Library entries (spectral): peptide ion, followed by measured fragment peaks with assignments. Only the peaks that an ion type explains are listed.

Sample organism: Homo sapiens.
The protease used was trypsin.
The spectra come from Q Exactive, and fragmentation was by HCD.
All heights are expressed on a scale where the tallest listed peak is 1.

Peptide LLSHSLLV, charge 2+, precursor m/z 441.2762
    72.081 (rel. 0.636) [imm(V)]
    86.097 (rel. 1.000) [imm(L/I)]
    110.071 (rel. 0.155) [imm(H)]
    118.086 (rel. 0.385) [y1]
    199.180 (rel. 0.126) [a2]
    201.123 (rel. 0.029) [LS internal]
    225.097 (rel. 0.185) [SH internal]
    227.175 (rel. 0.053) [b2]
    231.170 (rel. 0.033) [y2]
    294.118 (rel. 0.036) [SHS-18 internal]
    312.130 (rel. 0.045) [SHS internal]
    425.212 (rel. 0.093) [LSHS internal]
    451.264 (rel. 0.038) [b4]
    510.301 (rel. 0.048) [a5]
    520.285 (rel. 0.129) [b5-18]
    538.294 (rel. 0.193) [b5]
    633.369 (rel. 0.100) [b6-18]
    651.377 (rel. 0.087) [b6]
Reliability: 0.98

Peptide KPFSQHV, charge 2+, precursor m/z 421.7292
    70.066 (rel. 0.326) [imm(P)]
    72.081 (rel. 0.194) [imm(V)]
    84.044 (rel. 0.048) [imm(Q-17)]
    84.081 (rel. 1.000) [imm(K-17)]
    101.071 (rel. 0.021) [imm(Q)]
    101.108 (rel. 0.055) [a1]
    110.072 (rel. 0.528) [imm(H)]
    209.128 (rel. 0.016) [b2-17]
    216.097 (rel. 0.018) [SQ internal]
    217.134 (rel. 0.072) [PF-28 internal]
    226.155 (rel. 0.025) [b2]
    245.128 (rel. 0.058) [PF internal]
    255.145 (rel. 0.215) [y2]
    332.161 (rel. 0.018) [PFS internal]
    357.682 (rel. 0.060) [y6^2+]
    460.220 (rel. 0.046) [PFSQ internal]
    470.235 (rel. 0.073) [y4]
    570.297 (rel. 0.017) [b5-18]
    571.283 (rel. 0.017) [b5-17]
    588.315 (rel. 0.053) [b5]
    597.277 (rel. 0.025) [PFSQH internal]
    617.306 (rel. 0.075) [y5]
    714.357 (rel. 0.063) [y6]
Reliability: 0.95

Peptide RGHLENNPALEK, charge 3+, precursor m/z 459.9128
    102.055 (rel. 0.240) [imm(E)]
    110.072 (rel. 0.501) [imm(H)]
    129.102 (rel. 0.370) [y1-18]
    130.086 (rel. 0.224) [y1-17]
    141.102 (rel. 0.126) [PA-28 internal]
    147.113 (rel. 0.273) [y1]
    169.097 (rel. 0.204) [PA internal]
    176.098 (rel. 0.138) [b3^2+]
    232.640 (rel. 0.101) [b4^2+]
    258.145 (rel. 0.198) [y2-18]
    276.157 (rel. 0.119) [y2]
    282.181 (rel. 0.083) [PAL internal]
    297.160 (rel. 0.215) [b5^2+]
    323.193 (rel. 0.267) [a3]
    351.188 (rel. 1.000) [b3]
    354.184 (rel. 0.138) [b6^2+]
    389.239 (rel. 0.122) [y3]
    402.694 (rel. 0.151) [b7-17^2+]
    411.204 (rel. 0.342) [b7^2+]
    436.276 (rel. 0.127) [a4]
    464.273 (rel. 0.178) [b4]
    557.329 (rel. 0.317) [y5]
    593.311 (rel. 0.132) [b5]
    707.357 (rel. 0.139) [b6]
    804.376 (rel. 0.104) [b7-17]
    821.404 (rel. 0.213) [b7]
Reliability: 0.99